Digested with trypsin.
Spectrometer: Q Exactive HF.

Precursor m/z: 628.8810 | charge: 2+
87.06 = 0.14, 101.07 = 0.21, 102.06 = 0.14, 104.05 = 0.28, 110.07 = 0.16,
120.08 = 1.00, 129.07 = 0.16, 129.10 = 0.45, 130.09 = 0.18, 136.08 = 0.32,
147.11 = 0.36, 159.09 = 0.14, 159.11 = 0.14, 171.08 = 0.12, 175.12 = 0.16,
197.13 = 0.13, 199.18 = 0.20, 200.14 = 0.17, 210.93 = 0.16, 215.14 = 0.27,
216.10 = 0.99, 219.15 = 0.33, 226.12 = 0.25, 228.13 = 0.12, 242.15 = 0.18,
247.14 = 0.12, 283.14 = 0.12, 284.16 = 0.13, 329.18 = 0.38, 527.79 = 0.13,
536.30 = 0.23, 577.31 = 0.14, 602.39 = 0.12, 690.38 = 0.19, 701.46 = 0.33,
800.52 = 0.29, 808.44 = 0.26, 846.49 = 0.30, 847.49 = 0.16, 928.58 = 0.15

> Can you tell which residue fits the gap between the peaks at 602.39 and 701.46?
The peaks are 99.07 apart, matching valine (V) with residue mass 99.07.

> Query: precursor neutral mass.
The m/z less the proton mass (1.00728), all multiplied by 2, is 1255.747 Da.

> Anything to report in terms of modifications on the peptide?
Negative.

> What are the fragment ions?
147.11 (y1+ +K), 602.39 (y5+), 701.46 (y6+ +V), 800.52 (y7+ +V), 928.58 (y8+ +Q), 216.10 (b2+ +TN), 329.18 (b3+ +L), 129.10 (y1-H2O+), 130.09 (y1-NH3+), 87.06 (imm(N)), 101.07 (imm(Q))

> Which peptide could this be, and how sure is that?
TNLQVVQTILK
Reliability: secure

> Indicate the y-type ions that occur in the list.
y1, y5, y6, y7 and y8.

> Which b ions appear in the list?
b2 and b3.

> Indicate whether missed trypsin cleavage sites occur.
No missed cleavages.